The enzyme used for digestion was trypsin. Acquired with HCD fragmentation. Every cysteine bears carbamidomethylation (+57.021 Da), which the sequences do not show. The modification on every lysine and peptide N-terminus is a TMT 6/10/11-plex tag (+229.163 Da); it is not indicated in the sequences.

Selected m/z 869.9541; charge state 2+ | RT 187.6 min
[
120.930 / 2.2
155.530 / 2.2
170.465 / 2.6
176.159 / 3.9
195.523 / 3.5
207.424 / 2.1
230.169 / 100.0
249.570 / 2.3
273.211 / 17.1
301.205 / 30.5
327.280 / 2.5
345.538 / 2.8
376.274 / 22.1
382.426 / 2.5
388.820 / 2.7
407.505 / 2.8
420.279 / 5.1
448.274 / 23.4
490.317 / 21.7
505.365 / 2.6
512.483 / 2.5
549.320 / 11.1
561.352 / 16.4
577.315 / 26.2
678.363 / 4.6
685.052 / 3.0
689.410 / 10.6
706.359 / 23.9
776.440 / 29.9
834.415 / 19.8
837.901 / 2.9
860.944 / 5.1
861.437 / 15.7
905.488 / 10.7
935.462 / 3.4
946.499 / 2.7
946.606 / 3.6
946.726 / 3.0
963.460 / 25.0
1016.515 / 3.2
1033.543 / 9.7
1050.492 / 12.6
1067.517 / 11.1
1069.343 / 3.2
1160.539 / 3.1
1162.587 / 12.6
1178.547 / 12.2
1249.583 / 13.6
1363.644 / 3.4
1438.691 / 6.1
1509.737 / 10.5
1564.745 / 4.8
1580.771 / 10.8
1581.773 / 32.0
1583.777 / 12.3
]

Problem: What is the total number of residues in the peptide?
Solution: The peptide has 11 residues.

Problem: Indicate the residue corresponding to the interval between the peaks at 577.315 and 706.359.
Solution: Taking the difference yields 129.044, in agreement with glutamate (E), residue mass 129.043.

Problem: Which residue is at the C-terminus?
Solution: K (lysine).

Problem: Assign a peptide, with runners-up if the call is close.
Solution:
* AFEEQESQANK, probability 0.99

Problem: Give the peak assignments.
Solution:
mz,ion
376.274,y1
490.317,y2
561.352,y3
689.410,y4
776.440,y5
905.488,y6
1033.543,y7
1162.587,y8
1438.691,y10
301.205,b1
448.274,b2
577.315,b3
706.359,b4
834.415,b5
963.460,b6
1050.492,b7
1178.547,b8
1249.583,b9
1016.515,y7-NH3
1160.539,b8-H2O
273.211,a1
420.279,a2
549.320,a3
678.363,a4
935.462,a6
860.944,parent-H2O²⁺
861.437,parent-NH3²⁺
230.169,tag ion

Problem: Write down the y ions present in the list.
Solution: y1, y2, y3, y4, y5, y6, y7, y8 and y10.

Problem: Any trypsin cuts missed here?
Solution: It has none.